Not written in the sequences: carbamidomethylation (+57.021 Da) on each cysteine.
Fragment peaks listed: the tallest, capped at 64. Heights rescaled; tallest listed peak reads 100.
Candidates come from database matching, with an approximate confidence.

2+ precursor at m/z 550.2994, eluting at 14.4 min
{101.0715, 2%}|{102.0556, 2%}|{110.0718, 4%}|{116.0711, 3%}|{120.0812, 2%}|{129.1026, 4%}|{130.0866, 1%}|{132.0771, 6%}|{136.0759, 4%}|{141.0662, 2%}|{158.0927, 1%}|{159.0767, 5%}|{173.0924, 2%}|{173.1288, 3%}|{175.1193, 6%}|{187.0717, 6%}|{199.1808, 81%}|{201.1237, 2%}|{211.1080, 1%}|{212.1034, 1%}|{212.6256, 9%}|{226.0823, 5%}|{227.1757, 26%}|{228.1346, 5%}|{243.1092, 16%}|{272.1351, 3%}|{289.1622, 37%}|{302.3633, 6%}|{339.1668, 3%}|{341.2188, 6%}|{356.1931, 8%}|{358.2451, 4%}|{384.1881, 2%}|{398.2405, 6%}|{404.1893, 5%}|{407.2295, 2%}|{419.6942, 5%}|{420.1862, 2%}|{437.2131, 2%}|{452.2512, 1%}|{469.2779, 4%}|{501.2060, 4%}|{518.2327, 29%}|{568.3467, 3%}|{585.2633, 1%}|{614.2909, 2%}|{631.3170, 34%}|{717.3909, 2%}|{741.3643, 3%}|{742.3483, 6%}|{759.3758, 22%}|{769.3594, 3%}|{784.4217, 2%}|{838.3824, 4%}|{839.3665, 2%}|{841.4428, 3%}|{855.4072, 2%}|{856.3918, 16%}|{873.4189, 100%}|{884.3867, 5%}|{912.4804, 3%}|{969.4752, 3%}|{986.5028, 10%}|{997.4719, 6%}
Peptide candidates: {"IINQLNDNR": "confident"}
Mods: none | Elemental formula: C45H78N16O16 | Monoisotopic mass: 1098.5782 Da | Cleavages seen: 8 of 8 | Observed mass: 1098.584 Da
Identified fragments:
{101.0715, 2%} (immonium Q)|{102.0556, 2%} (unassigned)|{110.0718, 4%} (unassigned)|{116.0711, 3%} (unassigned)|{120.0812, 2%} (unassigned)|{129.1026, 4%} (unassigned)|{130.0866, 1%} (unassigned)|{132.0771, 6%} (unassigned)|{136.0759, 4%} (unassigned)|{141.0662, 2%} (unassigned)|{158.0927, 1%} (y1-NH3)|{159.0767, 5%} (unassigned)|{173.0924, 2%} (unassigned)|{173.1288, 3%} (unassigned)|{175.1193, 6%} (y1)|{187.0717, 6%} (unassigned)|{199.1808, 81%} (a2)|{201.1237, 2%} (unassigned)|{211.1080, 1%} (unassigned)|{212.1034, 1%} (unassigned)|{212.6256, 9%} (unassigned)|{226.0823, 5%} (unassigned)|{227.1757, 26%} (b2)|{228.1346, 5%} (internal IN)|{243.1092, 16%} (internal NQ)|{272.1351, 3%} (y2-NH3)|{289.1622, 37%} (y2)|{302.3633, 6%} (unassigned)|{339.1668, 3%} (unassigned)|{341.2188, 6%} (b3)|{356.1931, 8%} (internal INQ)|{358.2451, 4%} (unassigned)|{384.1881, 2%} (unassigned)|{398.2405, 6%} (unassigned)|{404.1893, 5%} (y3)|{407.2295, 2%} (unassigned)|{419.6942, 5%} (unassigned)|{420.1862, 2%} (unassigned)|{437.2131, 2%} (y7++)|{452.2512, 1%} (b4-NH3)|{469.2779, 4%} (b4)|{501.2060, 4%} (y4-NH3)|{518.2327, 29%} (y4)|{568.3467, 3%} (unassigned)|{585.2633, 1%} (unassigned)|{614.2909, 2%} (y5-NH3)|{631.3170, 34%} (y5)|{717.3909, 2%} (unassigned)|{741.3643, 3%} (y6-H2O)|{742.3483, 6%} (y6-NH3)|{759.3758, 22%} (y6)|{769.3594, 3%} (unassigned)|{784.4217, 2%} (unassigned)|{838.3824, 4%} (unassigned)|{839.3665, 2%} (unassigned)|{841.4428, 3%} (unassigned)|{855.4072, 2%} (y7-H2O)|{856.3918, 16%} (y7-NH3)|{873.4189, 100%} (y7)|{884.3867, 5%} (unassigned)|{912.4804, 3%} (unassigned)|{969.4752, 3%} (y8-NH3)|{986.5028, 10%} (y8)|{997.4719, 6%} (unassigned)

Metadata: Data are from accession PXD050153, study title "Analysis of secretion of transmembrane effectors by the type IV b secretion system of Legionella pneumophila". Source species: Legionella pneumophila. The proteins underwent trypsin digestion. These are HCD spectra acquired on Q Exactive.